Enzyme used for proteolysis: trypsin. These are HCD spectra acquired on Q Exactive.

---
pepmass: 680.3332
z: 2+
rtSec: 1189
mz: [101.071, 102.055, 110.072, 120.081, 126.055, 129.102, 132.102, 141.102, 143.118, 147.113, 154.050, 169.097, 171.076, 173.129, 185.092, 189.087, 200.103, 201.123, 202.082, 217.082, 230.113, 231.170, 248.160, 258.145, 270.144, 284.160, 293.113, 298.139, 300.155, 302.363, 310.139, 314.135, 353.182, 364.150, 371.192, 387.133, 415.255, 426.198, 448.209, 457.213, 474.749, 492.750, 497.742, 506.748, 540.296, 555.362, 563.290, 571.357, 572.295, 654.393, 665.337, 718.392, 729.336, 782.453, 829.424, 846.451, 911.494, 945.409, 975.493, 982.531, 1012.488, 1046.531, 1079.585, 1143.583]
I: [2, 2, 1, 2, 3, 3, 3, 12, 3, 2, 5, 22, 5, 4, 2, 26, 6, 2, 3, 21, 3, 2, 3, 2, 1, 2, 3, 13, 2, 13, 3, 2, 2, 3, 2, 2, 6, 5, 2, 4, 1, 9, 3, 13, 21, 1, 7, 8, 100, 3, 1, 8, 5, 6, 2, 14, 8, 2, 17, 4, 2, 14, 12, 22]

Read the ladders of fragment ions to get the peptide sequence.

Converting the precursor at m/z 680.3332 (2+) to neutral mass gives 1358.652 Da.

y ladder, read from the C-terminal end, beginning with water plus a proton (19.018):
y1 132.102: +113.084 = L/I
y2 231.170: +99.068 = V
y4 415.255: +184.085 = a gap, perhaps P + S
y5 571.357: +156.102 = R
y6 718.392: +147.035 = M(+15.99)
y7 846.451: +128.059 = Q
y8 975.493: +129.042 = E
y9 1046.531: +71.038 = A
y10 1143.583: +97.052 = P
Between the last y ion and the whole peptide (MH+): 216.08 = a gap, perhaps D + T, or E + S

Beginning at a proton (1.007), read the b ions from the N-terminus:
b2 217.082: +216.075 = a gap, perhaps D + T, or E + S
b3 314.135: +97.053 = P
b(n) 945.409: +631.274 = a gap, not read here

Together the steps give [216.075]PAEQM[+15.9949]R[184.085]VL, with each open stretch written as its mass. Leu and Ile weigh the same, so both are written L.

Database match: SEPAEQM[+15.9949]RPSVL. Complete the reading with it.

Gap 216.075 -> SE (216.075)
Gap 184.085 -> PS (184.085)
Peptide mass: 1358.650 Da (calculated).

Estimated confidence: very high, 99%
Fragment matches: 132.10 is y1 +L, 231.17 is y2 +V, 415.26 is y4 +PS, 571.36 is y5 +R, 718.39 is y6 +M[+15.9949], 846.45 is y7 +Q, 975.49 is y8 +E, 1046.53 is y9 +A, 1143.58 is y10 +P, 572.30 is y10^2+, 217.08 is b2 +SE, 314.14 is b3 +P, 945.41 is b8, 654.39 is y6-64, 782.45 is y7-64, 829.42 is y7-17, 911.49 is y8-64, 982.53 is y9-64, 1079.59 is y10-64, 540.30 is y10-64^2+, 563.29 is y10-18^2+, 189.09 is a2, 141.10 is int(PA-28), 169.10 is int(PA), 185.09 is int(PS), 284.16 is int(PSV), 298.14 is int(EPA), 426.20 is int(PAEQ), 729.34 is int(PAEQM[+15.9949]R), 101.07 is imm(Q), 102.06 is imm(E)